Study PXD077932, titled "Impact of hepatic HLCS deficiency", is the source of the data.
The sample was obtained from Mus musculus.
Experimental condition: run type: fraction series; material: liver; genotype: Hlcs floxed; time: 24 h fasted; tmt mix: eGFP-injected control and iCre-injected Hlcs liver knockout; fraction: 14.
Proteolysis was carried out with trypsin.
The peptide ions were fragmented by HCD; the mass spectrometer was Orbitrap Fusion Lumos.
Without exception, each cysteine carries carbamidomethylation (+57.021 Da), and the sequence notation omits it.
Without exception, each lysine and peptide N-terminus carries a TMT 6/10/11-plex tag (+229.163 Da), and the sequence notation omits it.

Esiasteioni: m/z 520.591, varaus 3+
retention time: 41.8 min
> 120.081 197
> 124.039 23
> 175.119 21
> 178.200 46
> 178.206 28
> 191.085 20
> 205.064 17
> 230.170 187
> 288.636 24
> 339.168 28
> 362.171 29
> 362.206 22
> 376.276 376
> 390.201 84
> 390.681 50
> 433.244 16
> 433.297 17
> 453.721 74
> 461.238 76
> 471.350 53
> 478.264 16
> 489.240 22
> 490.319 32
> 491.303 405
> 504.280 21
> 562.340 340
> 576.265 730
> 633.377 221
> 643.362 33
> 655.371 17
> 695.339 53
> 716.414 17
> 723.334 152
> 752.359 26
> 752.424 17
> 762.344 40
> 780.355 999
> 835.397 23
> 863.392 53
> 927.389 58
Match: CADFGM[Oxidation]AADK, probability 99%
Formula: C60[13C]8H108N14[15N]2O21S2
Calculated monoisotopic mass: 1558.7525 Da
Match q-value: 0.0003
Assignments: F immonium = 120.081, internal-GM[Oxidation] = 205.064, tag ion = 230.170, a1 = 362.206, y1 = 376.276, b1 = 390.201, a2 = 433.244, b2 = 461.238, y2 = 491.303, y3 = 562.340, b3 = 576.265, y4 = 633.377, a4 = 695.339, y5-CH4SO = 716.414, b4 = 723.334, a5 = 752.359, b5-H2O = 762.344, b5 = 780.355, b6-CH4SO = 863.392, b6 = 927.389